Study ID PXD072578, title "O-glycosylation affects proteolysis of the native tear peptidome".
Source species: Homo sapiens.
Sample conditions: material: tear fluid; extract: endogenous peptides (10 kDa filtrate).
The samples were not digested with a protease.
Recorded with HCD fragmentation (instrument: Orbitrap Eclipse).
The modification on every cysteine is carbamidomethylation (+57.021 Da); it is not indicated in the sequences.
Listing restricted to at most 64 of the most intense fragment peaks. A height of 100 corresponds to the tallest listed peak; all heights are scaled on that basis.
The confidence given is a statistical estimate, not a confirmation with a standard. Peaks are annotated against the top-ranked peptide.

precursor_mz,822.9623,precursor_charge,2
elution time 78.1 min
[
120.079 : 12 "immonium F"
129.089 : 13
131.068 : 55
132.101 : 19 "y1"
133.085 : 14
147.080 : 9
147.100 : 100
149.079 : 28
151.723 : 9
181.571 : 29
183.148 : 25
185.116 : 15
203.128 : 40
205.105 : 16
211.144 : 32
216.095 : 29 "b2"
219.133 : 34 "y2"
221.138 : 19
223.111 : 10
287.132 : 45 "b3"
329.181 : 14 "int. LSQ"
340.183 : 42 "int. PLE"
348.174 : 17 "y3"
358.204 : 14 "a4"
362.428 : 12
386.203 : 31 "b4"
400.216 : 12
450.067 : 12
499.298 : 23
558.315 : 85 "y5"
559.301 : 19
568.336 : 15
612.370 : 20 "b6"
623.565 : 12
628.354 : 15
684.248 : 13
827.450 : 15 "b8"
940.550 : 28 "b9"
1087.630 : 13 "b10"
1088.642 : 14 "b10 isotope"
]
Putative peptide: SQAVILSQLFPLESI, probability 99%
Modified residues: none
Molecular formula: C76H125N17O23
Precursor error: -2.1 ppm
Cleavages seen: 10 of 14
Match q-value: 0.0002
From protein: Opiorphin prepropeptide (OPRPN, Q99935)
Taxon: Homo sapiens